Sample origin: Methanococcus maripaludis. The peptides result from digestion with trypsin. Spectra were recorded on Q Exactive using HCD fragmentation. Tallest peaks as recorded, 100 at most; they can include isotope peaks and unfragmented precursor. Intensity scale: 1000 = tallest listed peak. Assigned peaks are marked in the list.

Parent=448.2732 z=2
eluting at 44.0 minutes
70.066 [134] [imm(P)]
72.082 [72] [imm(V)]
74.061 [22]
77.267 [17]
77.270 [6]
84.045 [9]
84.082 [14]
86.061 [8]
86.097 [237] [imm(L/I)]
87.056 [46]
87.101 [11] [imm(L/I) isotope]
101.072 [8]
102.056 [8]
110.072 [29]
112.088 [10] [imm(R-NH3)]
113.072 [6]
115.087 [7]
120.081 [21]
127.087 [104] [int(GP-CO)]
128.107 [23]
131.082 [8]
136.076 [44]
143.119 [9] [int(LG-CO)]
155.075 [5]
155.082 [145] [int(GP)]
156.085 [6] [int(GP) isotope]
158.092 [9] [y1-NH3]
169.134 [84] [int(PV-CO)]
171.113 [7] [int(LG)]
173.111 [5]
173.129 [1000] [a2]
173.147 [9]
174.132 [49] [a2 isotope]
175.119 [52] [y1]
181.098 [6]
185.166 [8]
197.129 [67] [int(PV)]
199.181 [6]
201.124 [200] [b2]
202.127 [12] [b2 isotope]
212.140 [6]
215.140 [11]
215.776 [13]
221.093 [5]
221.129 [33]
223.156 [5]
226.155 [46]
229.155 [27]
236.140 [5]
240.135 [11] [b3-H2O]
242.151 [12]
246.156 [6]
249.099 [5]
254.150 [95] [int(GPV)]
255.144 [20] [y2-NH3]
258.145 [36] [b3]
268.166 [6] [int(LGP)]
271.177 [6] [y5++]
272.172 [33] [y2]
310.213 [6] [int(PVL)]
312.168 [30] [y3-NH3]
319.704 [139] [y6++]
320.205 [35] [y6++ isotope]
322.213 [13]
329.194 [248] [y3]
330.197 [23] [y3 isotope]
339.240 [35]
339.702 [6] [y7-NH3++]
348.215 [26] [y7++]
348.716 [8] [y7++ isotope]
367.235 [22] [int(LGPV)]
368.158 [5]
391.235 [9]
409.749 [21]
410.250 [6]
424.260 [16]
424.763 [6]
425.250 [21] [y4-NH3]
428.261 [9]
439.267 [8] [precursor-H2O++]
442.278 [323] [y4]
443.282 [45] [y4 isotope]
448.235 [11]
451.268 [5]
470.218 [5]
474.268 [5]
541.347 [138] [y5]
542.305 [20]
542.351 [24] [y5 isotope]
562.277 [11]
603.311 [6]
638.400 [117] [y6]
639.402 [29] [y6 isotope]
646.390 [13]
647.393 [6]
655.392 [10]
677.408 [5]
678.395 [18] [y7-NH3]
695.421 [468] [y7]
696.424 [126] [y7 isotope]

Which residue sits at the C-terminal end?
Arginine, symbol R.

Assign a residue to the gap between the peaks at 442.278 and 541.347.
Delta = 99.069; match: valine (V) (residue mass 99.068).

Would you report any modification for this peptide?
None.

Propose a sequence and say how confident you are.
SLGPVLGPR
How sure: very strong

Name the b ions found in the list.
b2 and b3.

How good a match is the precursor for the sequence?
Theoretical m/z = 448.2716, thus error = +3.5 ppm.

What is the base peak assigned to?
The ion at m/z 173.129 is a2, corresponding to the first 2 residues (SL), charge 1+, minus CO.